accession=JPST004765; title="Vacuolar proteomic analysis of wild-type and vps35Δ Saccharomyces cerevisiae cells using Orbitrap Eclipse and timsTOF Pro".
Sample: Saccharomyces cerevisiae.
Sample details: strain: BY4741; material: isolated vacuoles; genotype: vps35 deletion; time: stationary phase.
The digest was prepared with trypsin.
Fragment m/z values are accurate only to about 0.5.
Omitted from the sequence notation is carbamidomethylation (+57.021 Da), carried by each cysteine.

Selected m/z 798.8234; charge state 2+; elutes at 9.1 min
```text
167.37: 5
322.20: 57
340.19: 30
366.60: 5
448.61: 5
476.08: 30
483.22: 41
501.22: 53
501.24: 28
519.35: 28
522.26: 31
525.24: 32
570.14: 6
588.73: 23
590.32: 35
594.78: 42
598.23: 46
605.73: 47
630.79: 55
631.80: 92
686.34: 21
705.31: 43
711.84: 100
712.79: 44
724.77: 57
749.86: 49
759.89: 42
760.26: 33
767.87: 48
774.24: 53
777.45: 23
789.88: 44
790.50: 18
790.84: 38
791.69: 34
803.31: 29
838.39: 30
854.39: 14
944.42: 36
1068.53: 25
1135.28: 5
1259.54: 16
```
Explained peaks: y2 +M[Oxidation]R (322.20); y4 +AE (522.26); y7 +NMS (854.39); y10 +YNQ (1259.54); y11++ +Y (711.84); b4 (501.22); b4-H2O (483.22); b5-NH3 (598.23); prec-H2O++ (789.88)
Rank 1: SSYYNQNMSAEM[Oxidation]R
Estimated confidence: high, 98%
Other contenders: n/a
Chemical formula: C64H97N19O25S2 | Source protein: Triacylglycerol lipase 5 (TGL5, Q12043) | Stretches of unproven order: N5-Q6, N7-S9, A10-E11, M12-R13